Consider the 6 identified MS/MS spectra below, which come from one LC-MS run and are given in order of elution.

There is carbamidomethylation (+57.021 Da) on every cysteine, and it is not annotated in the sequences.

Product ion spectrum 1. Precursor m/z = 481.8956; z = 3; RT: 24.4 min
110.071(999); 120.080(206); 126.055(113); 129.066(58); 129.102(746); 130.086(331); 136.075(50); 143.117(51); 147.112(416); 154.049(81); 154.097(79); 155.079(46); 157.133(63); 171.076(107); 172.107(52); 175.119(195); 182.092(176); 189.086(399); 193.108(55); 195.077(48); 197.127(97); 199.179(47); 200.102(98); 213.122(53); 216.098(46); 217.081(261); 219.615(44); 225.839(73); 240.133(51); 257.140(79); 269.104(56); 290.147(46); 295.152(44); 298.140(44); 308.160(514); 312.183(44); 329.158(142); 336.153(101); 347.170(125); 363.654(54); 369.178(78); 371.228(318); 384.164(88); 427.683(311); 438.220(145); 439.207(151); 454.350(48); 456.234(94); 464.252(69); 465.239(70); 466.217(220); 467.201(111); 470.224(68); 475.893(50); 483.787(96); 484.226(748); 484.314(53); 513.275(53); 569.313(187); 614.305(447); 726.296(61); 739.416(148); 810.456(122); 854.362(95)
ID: SEDSSGAAGLSGLHR
Posterior probability: 0.99
Precursor neutral mass: 1442.665 Da | Residues whose order the peaks leave open: S1-E2, D3-S4, S5-A7, G9-L10, S11-H14
Peak labels: 110.071 immonium H; 175.119 y1; 189.086 a2; 200.102 internal-GAA; 216.098 internal-SGA; 217.081 b2; 295.152 y2-NH3; 371.228 internal-LSGL; 475.893 parent-H2O 3+; 513.275 y11 2+; 569.313 y5; 614.305 y13 2+; 739.416 y7; 810.456 y8

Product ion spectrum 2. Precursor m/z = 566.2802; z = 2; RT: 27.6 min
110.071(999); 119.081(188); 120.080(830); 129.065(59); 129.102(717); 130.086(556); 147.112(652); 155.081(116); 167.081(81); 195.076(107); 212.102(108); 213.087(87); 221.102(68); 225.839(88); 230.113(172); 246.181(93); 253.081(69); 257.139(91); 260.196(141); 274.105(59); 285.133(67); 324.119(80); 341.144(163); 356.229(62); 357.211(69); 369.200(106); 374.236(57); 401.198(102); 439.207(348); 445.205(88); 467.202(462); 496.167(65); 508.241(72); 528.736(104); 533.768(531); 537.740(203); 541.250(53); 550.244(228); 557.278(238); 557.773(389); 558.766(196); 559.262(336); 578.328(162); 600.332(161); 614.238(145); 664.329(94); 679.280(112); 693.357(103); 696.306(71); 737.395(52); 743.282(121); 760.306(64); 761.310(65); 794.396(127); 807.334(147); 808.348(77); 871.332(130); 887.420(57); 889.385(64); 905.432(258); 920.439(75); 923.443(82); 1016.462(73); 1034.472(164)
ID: QAFHMEQLK
Posterior probability: 0.90
Precursor neutral mass: 1130.546 Da | Residues whose order the peaks leave open: Q1-Q7
Peak labels: 110.071 immonium H; 120.080 immonium F; 129.102 y1-H2O; 130.086 y1-NH3; 147.112 y1; 260.196 y2; 467.202 b4-NH3; 557.278 parent-H2O 2+; 557.773 parent-NH3 2+

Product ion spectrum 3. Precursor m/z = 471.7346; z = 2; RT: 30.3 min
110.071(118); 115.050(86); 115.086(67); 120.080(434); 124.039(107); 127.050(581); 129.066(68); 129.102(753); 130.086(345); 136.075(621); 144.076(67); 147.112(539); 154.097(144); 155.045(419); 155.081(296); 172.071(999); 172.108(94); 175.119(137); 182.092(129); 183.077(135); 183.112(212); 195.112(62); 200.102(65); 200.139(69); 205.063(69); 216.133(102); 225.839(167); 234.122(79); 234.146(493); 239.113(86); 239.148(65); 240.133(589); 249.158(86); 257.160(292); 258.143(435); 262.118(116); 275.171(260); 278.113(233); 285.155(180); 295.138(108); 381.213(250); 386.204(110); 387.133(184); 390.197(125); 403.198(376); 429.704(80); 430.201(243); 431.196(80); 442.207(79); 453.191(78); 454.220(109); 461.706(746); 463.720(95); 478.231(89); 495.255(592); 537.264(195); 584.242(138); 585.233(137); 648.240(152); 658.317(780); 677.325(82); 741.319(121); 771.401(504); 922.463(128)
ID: GNLYNFSK
Posterior probability: 0.99
Precursor neutral mass: 941.455 Da | Residues whose order the peaks leave open: G1-N2
Peak labels: 120.080 immonium F; 129.102 y1-H2O; 130.086 y1-NH3; 136.075 immonium Y; 144.076 a2; 147.112 y1; 155.045 b2-NH3; 172.071 b2; 216.133 y2-H2O; 234.122 internal-NF-CO; 234.146 y2; 257.160 a3; 262.118 internal-NF; 278.113 internal-YN; 285.155 b3; 381.213 y3; 386.204 y6 2+; 431.196 b4-NH3; 478.231 y4-NH3; 495.255 y4; 658.317 y5; 771.401 y6

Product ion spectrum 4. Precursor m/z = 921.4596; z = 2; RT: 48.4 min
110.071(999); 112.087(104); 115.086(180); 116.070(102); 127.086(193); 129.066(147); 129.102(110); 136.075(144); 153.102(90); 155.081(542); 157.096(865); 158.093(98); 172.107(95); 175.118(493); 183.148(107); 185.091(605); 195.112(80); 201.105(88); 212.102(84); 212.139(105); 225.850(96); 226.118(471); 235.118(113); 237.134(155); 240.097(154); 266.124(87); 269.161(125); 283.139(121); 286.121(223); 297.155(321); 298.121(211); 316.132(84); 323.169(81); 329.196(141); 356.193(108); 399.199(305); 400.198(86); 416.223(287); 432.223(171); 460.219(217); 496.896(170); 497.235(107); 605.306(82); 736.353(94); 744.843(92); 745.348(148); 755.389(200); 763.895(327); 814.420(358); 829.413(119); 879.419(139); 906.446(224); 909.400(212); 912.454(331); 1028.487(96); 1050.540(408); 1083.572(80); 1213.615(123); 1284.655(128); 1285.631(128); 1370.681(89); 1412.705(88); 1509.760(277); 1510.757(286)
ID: SPMPGAAYPRPGMLPGSR
Posterior probability: 0.90
Precursor neutral mass: 1840.905 Da | Residues whose order the peaks leave open: S1-P2, P4-R10, P11-L14, P15-S17
Peak labels: 112.087 immonium R-NH3; 127.086 internal-PG-CO; 129.066 internal-GA; 136.075 immonium Y; 155.081 internal-PG; 157.096 a2; 158.093 y1-NH3; 175.118 y1; 185.091 b2; 226.118 internal-PGA; 286.121 internal-MPG; 297.155 internal-PGAA; 298.121 b3-H2O; 316.132 b3; 399.199 y4-NH3; 416.223 y4; 460.219 internal-PGAAY; 755.389 y15-NH3 2+; 763.895 y15 2+; 814.420 y8; 829.413 y16 2+; 912.454 parent-H2O 2+; 1028.487 b10; 1050.540 y10-NH3; 1213.615 y11-NH3; 1284.655 y12-NH3; 1412.705 y14-NH3; 1509.760 y15-NH3; 1510.757 y15-NH3 13C

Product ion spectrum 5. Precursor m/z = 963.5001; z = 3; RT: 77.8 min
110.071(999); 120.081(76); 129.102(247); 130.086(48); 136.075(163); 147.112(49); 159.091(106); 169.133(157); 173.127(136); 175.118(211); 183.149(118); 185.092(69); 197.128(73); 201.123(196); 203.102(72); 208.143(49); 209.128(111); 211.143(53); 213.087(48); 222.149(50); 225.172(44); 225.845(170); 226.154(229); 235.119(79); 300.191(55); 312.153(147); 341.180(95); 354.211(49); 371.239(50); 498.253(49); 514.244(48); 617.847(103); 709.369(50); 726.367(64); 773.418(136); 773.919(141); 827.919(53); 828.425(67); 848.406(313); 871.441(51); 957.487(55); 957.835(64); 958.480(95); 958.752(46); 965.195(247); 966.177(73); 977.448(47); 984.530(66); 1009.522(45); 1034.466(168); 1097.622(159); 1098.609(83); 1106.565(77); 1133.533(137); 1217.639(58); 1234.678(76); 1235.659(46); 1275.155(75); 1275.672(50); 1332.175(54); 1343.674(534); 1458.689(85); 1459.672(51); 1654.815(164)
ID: KPDGTTTLGLLHPVDPIVGEPGYCPVR
Posterior probability: 0.99
Precursor neutral mass: 2887.478 Da | Residues whose order the peaks leave open: K1-P2, G4-G9, P13-V14, P16-I17, P21-C24, P25-V26
Peak labels: 110.071 immonium H; 136.075 immonium Y; 169.133 internal-PV-CO; 175.118 y1; 183.149 internal-PI-CO; 185.092 internal-PD-CO; 197.128 internal-PV; 203.102 internal-TT; 208.143 b2-H2O; 209.128 b2-NH3; 211.143 internal-PI; 213.087 internal-PD; 226.154 b2; 235.119 internal-HP; 312.153 internal-PVD; 341.180 b3; 354.211 y3-NH3; 371.239 y3; 514.244 y4-NH3; 617.847 b12 2+; 773.418 b15 2+; 773.919 b15 2+ 13C; 827.919 y15 2+; 828.425 y15 2+ 13C; 848.406 y7; 871.441 b9; 957.487 parent-H2O 3+; 957.835 parent-NH3 3+; 977.448 y8; 984.530 b10; 1009.522 y18 2+; 1034.466 y9; 1097.622 b11; 1133.533 y10; 1217.639 b12-NH3; 1234.678 b12; 1332.175 y25 2+; 1343.674 y12; 1458.689 y13; 1654.815 y15

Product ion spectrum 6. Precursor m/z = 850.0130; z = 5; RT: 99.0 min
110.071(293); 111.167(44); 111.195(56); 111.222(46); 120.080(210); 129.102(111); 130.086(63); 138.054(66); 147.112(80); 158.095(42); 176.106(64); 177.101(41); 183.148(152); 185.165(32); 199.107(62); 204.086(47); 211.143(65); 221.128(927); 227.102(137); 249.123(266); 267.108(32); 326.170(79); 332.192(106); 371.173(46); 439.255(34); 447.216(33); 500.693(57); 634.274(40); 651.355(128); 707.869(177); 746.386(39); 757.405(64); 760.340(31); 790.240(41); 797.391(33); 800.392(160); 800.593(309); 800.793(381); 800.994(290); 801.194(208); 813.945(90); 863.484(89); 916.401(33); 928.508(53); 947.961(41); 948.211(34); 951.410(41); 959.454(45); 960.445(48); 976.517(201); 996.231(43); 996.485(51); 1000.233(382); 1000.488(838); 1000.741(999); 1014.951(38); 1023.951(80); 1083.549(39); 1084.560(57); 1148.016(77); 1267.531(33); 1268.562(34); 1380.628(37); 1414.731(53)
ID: TFPLCFDDHDPAVIHENASQPEVLVPIRLDMEIDGQK
Posterior probability: 0.90
Precursor neutral mass: 4245.029 Da | Residues whose order the peaks leave open: T1-F2, P3-Q20, P21-E22, P26-I33, G35-Q36
Peak labels: 110.071 immonium H; 120.080 immonium F; 129.102 y1-H2O; 130.086 y1-NH3; 147.112 y1; 221.128 a2; 249.123 b2; 326.170 internal-PEV; 332.192 y3; 371.173 internal-PLC; 439.255 internal-PEVL; 447.216 y4; 651.355 y17 3+; 707.869 y12 2+; 757.405 y13 2+; 800.392 y35 5+; 800.593 y35 5+ 13C; 800.793 y35 5+ 13C2; 800.994 y35 5+ 13C3; 813.945 y14 2+; 863.484 y15 2+; 1148.016 b20 2+; 1414.731 y12

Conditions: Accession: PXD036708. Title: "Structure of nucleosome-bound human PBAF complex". Sample source (organism): Homo sapiens. Recorded for this sample: strain: Expi293F; material: purified recombinant PBAF complex bound to acetylated nucleosome; treatment: DSS cross-linking with ADP-BeF3. Cleaved with trypsin. Instrument: Q Exactive, HCD.